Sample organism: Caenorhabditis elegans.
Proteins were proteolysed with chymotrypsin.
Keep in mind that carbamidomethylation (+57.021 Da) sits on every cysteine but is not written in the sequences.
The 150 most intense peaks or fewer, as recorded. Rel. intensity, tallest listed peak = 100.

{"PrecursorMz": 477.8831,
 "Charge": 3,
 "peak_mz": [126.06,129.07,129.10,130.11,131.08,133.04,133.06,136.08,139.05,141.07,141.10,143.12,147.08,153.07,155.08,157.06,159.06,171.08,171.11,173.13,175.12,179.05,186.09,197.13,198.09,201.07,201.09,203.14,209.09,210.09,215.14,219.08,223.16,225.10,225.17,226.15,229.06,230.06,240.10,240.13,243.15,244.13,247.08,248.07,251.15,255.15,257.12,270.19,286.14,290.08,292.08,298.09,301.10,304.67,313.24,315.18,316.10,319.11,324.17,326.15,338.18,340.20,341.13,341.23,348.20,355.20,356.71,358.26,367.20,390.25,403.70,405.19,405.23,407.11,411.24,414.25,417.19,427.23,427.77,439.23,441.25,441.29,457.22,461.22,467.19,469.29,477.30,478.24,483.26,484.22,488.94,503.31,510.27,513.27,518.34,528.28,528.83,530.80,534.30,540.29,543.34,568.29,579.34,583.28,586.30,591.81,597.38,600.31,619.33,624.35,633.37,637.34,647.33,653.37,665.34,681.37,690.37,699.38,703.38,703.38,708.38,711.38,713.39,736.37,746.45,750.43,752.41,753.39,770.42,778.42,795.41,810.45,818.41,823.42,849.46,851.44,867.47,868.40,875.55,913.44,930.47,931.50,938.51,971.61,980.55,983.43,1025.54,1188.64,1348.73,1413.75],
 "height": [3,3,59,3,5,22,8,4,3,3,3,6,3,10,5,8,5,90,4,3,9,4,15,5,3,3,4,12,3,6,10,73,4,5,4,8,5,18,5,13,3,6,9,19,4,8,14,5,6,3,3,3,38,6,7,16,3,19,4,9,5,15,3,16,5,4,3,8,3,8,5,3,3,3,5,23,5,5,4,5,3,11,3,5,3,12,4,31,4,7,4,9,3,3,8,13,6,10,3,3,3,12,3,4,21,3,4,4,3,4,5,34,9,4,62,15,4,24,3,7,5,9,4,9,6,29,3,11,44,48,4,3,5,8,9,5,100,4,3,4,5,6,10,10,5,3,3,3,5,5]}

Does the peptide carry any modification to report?
No reportable modification.

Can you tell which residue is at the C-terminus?
The residue is alanine (A).

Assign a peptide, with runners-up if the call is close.
DMCSAPGGKTSHIA
P(correct): 99%

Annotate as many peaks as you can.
{"133.04": "imm C(cam)", "203.14": "y2", "219.08": "a2", "229.06": "b2-H2O", "243.15": "int GGK", "247.08": "b2", "301.10": "int CSA-H2O", "319.11": "int CSA", "326.15": "int TSH", "338.18": "int SHI", "340.20": "y3", "348.20": "y7-H2O++", "407.11": "b3", "427.23": "y4", "439.23": "int TSHI", "441.25": "int PGGKT", "510.27": "y5-H2O", "513.27": "y11++", "528.28": "y5", "713.39": "y7", "752.41": "y8-H2O", "753.39": "y8-NH3", "770.42": "y8", "849.46": "y9-H2O", "867.47": "y9", "938.51": "y10", "1025.54": "y11"}